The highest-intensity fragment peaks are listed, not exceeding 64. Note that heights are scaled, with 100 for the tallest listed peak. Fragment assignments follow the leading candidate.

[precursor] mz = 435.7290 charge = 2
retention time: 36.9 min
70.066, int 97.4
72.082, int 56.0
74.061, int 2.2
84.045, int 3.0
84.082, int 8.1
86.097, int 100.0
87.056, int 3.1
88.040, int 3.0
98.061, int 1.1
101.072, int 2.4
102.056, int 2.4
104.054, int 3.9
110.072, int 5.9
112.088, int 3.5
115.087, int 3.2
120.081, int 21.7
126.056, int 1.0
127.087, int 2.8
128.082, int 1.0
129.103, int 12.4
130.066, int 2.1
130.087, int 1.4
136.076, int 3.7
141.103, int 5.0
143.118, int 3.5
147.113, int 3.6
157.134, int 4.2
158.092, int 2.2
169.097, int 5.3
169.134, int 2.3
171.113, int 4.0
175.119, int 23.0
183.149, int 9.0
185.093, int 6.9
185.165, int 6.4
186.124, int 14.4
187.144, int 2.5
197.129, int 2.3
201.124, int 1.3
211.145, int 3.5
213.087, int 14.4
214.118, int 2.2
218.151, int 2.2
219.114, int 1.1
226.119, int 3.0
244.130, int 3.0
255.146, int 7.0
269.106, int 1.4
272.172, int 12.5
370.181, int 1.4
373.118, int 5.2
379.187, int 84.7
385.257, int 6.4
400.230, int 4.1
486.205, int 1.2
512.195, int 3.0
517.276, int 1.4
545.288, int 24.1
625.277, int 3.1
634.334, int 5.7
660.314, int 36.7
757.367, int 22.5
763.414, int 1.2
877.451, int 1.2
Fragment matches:
175.119	y(1)
272.172	y(2)
385.257	y(3)
545.288	y(4)
660.314	y(5)
757.367	y(6)
379.187	y(6)++
211.145	b(2)
486.205	b(4)
158.092	y(1)-NH3
255.146	y(2)-NH3
370.181	y(6)-H2O++
183.149	a(2)
185.093	internal PD-CO
213.087	internal PD
373.118	internal PDC[+57.0215]
70.066	imm(P)
86.097	imm(L/I)
88.040	imm(D)
112.088	imm(R-NH3)
Suggested sequence: LPDC[+57.0215]LPR [near certain, 99%]
Mods: carbamidomethylation on C4
Theoretical neutral mass: 869.4429 Da
Bonds covered: 6 of 6
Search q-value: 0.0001
Precursor neutral mass: 869.443 Da

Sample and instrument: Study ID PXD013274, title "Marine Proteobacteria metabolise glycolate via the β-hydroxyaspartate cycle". The analysed material came from Paracoccus denitrificans PD1222. Sample details: strain: PD1222; material: cells; time: mid-exponential phase; extract: SDS lysate, tryptic peptides (SP3). Enzyme: trypsin. Mass spectrometer: Q Exactive.